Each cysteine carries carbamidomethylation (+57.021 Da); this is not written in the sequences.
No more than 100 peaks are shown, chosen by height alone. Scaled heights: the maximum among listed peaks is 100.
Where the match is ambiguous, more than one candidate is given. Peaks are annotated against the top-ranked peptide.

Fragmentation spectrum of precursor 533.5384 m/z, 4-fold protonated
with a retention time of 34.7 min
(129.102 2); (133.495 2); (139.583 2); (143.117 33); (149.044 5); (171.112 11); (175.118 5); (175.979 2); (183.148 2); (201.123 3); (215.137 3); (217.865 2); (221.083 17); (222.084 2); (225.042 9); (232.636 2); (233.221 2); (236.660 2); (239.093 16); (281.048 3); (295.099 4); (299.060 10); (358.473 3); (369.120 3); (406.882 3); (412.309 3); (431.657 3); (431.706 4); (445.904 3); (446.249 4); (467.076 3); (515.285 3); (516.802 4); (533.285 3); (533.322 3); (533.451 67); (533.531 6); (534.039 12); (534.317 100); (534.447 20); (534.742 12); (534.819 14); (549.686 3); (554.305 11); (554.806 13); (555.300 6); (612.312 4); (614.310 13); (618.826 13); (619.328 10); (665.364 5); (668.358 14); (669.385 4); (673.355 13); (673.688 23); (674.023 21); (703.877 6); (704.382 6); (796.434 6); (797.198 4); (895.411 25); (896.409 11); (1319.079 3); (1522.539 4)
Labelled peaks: 175.118 is y1 +R | 554.305 is y9(2+) | 618.826 is y10(2+) +E | 668.358 is y11(2+) +V | 445.904 is y11(3+) | 703.877 is y12(2+) +A | 673.355 is y18(3+) | 171.112 is b2 +LG | 143.117 is a2 | 554.806 is y9(2+) iso1 | 619.328 is y10(2+) iso1 | 673.688 is y18(3+) iso1 | 674.023 is y18(3+) iso2 | 704.382 is y12(2+) iso1
Candidates:
  LGERTPAAVEKRGPYMVTR [fairly high, 90%]
Elemental formula: C92H155N29O27S
Intensity explained: 29%
Protein match: Protein FAM219B (FAM219B, Q5XKK7)
Taxon: Homo sapiens
Measured neutral mass: 2130.124 Da
Residues whose order the peaks leave open: E3-A7, K11-T18

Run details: Species: Homo sapiens. The digest was prepared with trypsin. Fragmentation: HCD.